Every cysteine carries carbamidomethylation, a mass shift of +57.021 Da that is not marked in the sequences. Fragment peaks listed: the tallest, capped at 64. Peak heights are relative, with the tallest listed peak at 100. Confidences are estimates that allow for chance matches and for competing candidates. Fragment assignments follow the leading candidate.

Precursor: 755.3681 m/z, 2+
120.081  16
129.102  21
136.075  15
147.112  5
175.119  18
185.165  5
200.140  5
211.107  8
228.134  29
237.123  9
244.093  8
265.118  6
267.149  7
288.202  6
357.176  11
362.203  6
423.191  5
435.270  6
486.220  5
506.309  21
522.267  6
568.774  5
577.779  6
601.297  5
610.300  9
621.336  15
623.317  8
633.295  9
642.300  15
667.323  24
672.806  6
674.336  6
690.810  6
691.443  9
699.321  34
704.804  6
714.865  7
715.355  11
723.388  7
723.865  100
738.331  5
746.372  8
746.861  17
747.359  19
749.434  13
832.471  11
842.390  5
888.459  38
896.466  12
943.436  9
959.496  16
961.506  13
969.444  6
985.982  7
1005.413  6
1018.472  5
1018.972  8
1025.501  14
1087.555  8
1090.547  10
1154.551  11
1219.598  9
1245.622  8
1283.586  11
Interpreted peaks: y1 (147.112), y7 (888.459), y8 (959.496), y9 (1087.555), y11 (1245.622), y11++ (623.317), b2 (265.118), b4 (423.191), y1-H2O (129.102), a2 (237.123), prec-H2O++ (746.372), prec-NH3++ (746.861), imm. Y (136.075), prec-NH3++ iso1 (747.359)
Candidate sequences:
1. YTGTQAPVEEMRK: 80%
Precursor neutral mass: 1508.722 Da

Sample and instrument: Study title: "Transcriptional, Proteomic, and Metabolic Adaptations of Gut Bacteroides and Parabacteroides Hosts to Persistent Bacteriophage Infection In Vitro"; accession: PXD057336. enzyme=trypsin. Instrument = Orbitrap Exploris 480; fragmentation = HCD.